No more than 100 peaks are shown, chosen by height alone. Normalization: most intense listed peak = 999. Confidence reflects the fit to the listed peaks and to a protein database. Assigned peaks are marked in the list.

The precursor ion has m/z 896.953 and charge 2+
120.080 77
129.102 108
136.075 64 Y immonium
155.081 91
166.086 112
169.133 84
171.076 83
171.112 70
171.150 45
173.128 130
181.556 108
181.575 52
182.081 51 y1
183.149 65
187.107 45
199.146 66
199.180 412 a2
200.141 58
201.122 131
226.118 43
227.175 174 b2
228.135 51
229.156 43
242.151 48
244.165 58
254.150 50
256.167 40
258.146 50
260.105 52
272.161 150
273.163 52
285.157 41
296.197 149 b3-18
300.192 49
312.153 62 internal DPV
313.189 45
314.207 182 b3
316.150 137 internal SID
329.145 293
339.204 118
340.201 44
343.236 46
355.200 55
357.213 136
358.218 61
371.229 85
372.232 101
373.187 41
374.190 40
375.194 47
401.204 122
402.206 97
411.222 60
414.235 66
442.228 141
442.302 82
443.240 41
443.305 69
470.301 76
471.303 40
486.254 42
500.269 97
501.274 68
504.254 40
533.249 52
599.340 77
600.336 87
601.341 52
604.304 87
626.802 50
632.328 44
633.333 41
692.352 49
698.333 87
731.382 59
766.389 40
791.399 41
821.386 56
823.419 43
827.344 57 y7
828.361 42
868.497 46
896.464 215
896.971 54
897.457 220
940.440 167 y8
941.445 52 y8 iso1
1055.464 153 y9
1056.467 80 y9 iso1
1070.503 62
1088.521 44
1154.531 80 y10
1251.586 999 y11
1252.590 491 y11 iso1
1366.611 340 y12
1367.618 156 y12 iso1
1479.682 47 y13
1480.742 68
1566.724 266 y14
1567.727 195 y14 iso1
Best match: LISIDPVDLSREGESY, probability 99%
Explained intensity: 43% | Backbone bonds with an ion: 9 of 15 | Organism: Homo sapiens | Measured neutral mass: 1791.891 Da | Order taken from the database: S10-S15

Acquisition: Organism: Homo sapiens. Digestion protease: chymotrypsin. The peptide ions were fragmented by HCD; the mass spectrometer was Orbitrap Eclipse.